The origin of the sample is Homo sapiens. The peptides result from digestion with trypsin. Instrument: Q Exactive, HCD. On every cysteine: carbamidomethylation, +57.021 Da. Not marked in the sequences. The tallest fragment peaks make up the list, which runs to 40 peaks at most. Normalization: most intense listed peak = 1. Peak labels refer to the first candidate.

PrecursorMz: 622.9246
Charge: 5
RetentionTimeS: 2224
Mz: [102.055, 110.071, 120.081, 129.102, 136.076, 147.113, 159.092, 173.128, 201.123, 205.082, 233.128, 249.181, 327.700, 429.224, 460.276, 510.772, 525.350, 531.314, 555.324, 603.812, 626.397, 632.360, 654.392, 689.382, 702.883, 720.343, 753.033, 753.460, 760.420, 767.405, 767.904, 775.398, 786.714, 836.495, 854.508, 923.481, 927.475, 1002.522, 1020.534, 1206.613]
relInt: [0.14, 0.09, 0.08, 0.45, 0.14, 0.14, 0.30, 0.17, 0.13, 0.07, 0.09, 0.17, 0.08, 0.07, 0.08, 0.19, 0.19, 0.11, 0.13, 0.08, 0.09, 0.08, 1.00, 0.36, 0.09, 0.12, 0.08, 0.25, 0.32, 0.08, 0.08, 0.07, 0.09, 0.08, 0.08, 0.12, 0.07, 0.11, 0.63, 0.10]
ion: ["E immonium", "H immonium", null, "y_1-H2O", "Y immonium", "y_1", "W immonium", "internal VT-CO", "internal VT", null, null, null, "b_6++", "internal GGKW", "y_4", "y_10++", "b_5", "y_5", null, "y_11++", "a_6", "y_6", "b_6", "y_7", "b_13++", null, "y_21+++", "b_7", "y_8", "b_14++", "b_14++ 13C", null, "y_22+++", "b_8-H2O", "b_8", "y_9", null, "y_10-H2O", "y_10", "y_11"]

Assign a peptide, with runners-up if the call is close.
VLRGVEVTVGHEQEEGGKWPYAGTAEAIK, probability 0.99

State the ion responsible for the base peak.
You are looking at b_6 at m/z 654.392, which corresponds to the first 6 residues (VLRGVE), charge 1+.

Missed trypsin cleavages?
Yes, 2: after R3 and K18.

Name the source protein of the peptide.
Glutamine amidotransferase-like class 1 domain-containing protein 3, mitochondrial (GATD3, P0DPI2), residues 186 to 214.